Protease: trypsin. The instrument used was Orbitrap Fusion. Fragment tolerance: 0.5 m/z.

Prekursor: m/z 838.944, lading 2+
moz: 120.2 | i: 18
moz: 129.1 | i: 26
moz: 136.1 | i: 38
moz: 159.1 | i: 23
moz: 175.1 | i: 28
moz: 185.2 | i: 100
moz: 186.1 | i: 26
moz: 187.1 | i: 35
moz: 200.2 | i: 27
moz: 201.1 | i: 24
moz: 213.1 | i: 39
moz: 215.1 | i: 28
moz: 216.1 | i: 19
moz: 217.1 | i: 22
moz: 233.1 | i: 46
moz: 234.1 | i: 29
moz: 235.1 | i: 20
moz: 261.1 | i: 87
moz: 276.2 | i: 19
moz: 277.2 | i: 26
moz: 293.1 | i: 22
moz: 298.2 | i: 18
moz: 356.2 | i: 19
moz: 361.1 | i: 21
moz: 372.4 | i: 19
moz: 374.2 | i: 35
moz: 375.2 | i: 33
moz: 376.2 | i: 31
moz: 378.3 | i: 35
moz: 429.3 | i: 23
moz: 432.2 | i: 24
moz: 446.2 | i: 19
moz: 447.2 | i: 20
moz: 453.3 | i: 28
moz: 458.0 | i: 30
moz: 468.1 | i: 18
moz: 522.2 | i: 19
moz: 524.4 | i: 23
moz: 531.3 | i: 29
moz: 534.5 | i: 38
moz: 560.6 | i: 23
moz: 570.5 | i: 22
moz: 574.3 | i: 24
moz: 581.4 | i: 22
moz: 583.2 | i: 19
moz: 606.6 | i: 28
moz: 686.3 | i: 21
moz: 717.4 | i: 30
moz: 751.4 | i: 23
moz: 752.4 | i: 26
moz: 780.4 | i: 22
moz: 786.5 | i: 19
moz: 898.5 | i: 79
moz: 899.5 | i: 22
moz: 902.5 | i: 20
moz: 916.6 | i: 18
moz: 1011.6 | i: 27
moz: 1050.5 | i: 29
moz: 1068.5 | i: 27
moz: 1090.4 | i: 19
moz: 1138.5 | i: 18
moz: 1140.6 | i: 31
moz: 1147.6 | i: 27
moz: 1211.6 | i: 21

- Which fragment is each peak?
  276.2 y_2+ +EK | 446.2 y_4+ +VA | 898.5 y_8+ | 1011.6 y_9+ +L | 1140.6 y_10+ +E | 261.1 b_2+ +ME | 374.2 b_3+ +L | 129.1 y_1-H2O+ | 429.3 y_4-NH3+ | 356.2 b_3-H2O+ | 233.1 a_2+ | 751.4 a_6+ | 136.1 immonium Y | 899.5 y_8+ 13C

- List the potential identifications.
  MELYELPLIEVAEK (99%)

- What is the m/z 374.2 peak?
  That's b_3+ at m/z 374.2, in other words the first 3 residues (MEL), charge 1+.

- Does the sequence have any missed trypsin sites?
  None.